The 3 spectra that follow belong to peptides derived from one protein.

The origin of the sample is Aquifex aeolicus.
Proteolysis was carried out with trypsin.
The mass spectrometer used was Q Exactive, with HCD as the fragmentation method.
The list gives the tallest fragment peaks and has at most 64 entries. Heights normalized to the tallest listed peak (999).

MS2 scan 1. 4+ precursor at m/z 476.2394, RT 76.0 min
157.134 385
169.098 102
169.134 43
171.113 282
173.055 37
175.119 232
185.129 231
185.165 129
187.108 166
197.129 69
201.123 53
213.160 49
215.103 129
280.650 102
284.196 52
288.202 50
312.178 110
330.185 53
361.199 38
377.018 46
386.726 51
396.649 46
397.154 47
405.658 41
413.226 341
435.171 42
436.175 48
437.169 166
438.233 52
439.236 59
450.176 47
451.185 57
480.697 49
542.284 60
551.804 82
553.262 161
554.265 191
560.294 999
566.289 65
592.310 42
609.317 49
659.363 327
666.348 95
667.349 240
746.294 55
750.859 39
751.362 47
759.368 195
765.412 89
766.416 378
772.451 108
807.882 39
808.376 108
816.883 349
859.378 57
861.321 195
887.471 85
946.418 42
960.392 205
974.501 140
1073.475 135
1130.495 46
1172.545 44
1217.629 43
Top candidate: GIVDGNEDKSDIVFTHR (99%)
What each peak is:
157.134 385 unassigned
169.098 102 unassigned
169.134 43 unassigned
171.113 282 b2
173.055 37 int(DG)
175.119 232 y1
185.129 231 unassigned
185.165 129 int(IV-CO)
187.108 166 int(VD-CO)
197.129 69 unassigned
201.123 53 unassigned
213.160 49 int(IV)
215.103 129 int(VD)
280.650 102 y4^2+
284.196 52 unassigned
288.202 50 unassigned
312.178 110 y2
330.185 53 y5^2+
361.199 38 unassigned
377.018 46 unassigned
386.726 51 y6^2+
396.649 46 unassigned
397.154 47 unassigned
405.658 41 unassigned
413.226 341 y3
435.171 42 unassigned
436.175 48 unassigned
437.169 166 unassigned
438.233 52 unassigned
439.236 59 unassigned
450.176 47 unassigned
451.185 57 unassigned
480.697 49 unassigned
542.284 60 y4-H2O
551.804 82 y9^2+
553.262 161 unassigned
554.265 191 unassigned
560.294 999 y4
566.289 65 unassigned
592.310 42 unassigned
609.317 49 y10^2+
659.363 327 y5
666.348 95 unassigned
667.349 240 unassigned
746.294 55 unassigned
750.859 39 y13-NH3^2+
751.362 47 y13-NH3^2+ 13C
759.368 195 y13^2+
765.412 89 unassigned
766.416 378 unassigned
772.451 108 y6
807.882 39 y14-H2O^2+
808.376 108 y14-NH3^2+
816.883 349 y14^2+
859.378 57 unassigned
861.321 195 unassigned
887.471 85 y7
946.418 42 unassigned
960.392 205 unassigned
974.501 140 y8
1073.475 135 unassigned
1130.495 46 b11
1172.545 44 unassigned
1217.629 43 y10

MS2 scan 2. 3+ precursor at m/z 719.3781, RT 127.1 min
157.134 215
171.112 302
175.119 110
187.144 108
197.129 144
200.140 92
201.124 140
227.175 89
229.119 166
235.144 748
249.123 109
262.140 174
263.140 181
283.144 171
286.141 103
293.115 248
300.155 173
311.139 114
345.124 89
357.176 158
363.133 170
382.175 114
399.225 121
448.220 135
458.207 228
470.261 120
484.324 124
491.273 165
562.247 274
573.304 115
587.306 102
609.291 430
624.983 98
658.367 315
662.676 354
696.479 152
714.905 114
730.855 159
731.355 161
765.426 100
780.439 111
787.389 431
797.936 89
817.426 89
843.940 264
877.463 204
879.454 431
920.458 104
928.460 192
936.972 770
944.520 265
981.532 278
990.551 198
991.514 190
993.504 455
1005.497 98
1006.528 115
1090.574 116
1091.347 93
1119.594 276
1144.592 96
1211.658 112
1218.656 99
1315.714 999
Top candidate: GIIDAIIKDDRGIVDGNEDK (99%)
What each peak is:
157.134 215 unassigned
171.112 302 b2
175.119 110 unassigned
187.144 108 unassigned
197.129 144 unassigned
200.140 92 unassigned
201.124 140 unassigned
227.175 89 unassigned
229.119 166 unassigned
235.144 748 unassigned
249.123 109 unassigned
262.140 174 y2
263.140 181 unassigned
283.144 171 unassigned
286.141 103 unassigned
293.115 248 unassigned
300.155 173 int(IDA)
311.139 114 unassigned
345.124 89 unassigned
357.176 158 unassigned
363.133 170 unassigned
382.175 114 unassigned
399.225 121 b4
448.220 135 unassigned
458.207 228 unassigned
470.261 120 b5
484.324 124 unassigned
491.273 165 unassigned
562.247 274 y5
573.304 115 unassigned
587.306 102 unassigned
609.291 430 y11^2+
624.983 98 y17^3+
658.367 315 unassigned
662.676 354 y18^3+
696.479 152 unassigned
714.905 114 unassigned
730.855 159 y13^2+
731.355 161 y13^2+ 13C
765.426 100 unassigned
780.439 111 unassigned
787.389 431 y14^2+
797.936 89 b15^2+
817.426 89 unassigned
843.940 264 y15^2+
877.463 204 unassigned
879.454 431 y16^2+
920.458 104 unassigned
928.460 192 y17-NH3^2+
936.972 770 y17^2+
944.520 265 unassigned
981.532 278 unassigned
990.551 198 unassigned
991.514 190 unassigned
993.504 455 y18^2+
1005.497 98 b19^2+
1006.528 115 unassigned
1090.574 116 unassigned
1091.347 93 unassigned
1119.594 276 unassigned
1144.592 96 unassigned
1211.658 112 unassigned
1218.656 99 unassigned
1315.714 999 unassigned

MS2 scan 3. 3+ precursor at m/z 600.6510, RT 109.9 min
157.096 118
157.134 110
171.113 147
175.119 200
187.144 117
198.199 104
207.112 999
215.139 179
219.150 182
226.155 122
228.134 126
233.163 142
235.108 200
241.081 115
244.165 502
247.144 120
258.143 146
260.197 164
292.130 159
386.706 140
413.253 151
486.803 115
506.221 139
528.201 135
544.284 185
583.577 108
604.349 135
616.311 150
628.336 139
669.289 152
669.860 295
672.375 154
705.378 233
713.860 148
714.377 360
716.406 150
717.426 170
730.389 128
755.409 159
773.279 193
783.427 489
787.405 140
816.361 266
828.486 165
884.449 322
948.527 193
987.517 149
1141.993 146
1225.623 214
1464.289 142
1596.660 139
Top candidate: SFGVAINYYIKGPTNR (99%)
What each peak is:
157.096 118 unassigned
157.134 110 unassigned
171.113 147 unassigned
175.119 200 y1
187.144 117 unassigned
198.199 104 unassigned
207.112 999 a2
215.139 179 unassigned
219.150 182 unassigned
226.155 122 unassigned
228.134 126 int(GVA)
233.163 142 unassigned
235.108 200 b2
241.081 115 unassigned
244.165 502 unassigned
247.144 120 unassigned
258.143 146 unassigned
260.197 164 unassigned
292.130 159 b3
386.706 140 unassigned
413.253 151 unassigned
486.803 115 unassigned
506.221 139 unassigned
528.201 135 unassigned
544.284 185 y5
583.577 108 unassigned
604.349 135 unassigned
616.311 150 unassigned
628.336 139 unassigned
669.289 152 unassigned
669.860 295 y11^2+
672.375 154 y6
705.378 233 y12^2+
713.860 148 unassigned
714.377 360 unassigned
716.406 150 unassigned
717.426 170 unassigned
730.389 128 unassigned
755.409 159 unassigned
773.279 193 unassigned
783.427 489 y14^2+
787.405 140 unassigned
816.361 266 unassigned
828.486 165 unassigned
884.449 322 unassigned
948.527 193 y8
987.517 149 unassigned
1141.993 146 unassigned
1225.623 214 y10
1464.289 142 unassigned
1596.660 139 unassigned

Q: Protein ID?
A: Porin (aq_1862, O67714).

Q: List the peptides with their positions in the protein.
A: GIIDAIIKDDRGIVDGNEDK (40-59), GIVDGNEDKSDIVFTHR (51-67), SFGVAINYYIKGPTNR (337-352).

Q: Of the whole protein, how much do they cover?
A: Together they cover 44 out of 385 residues (11%).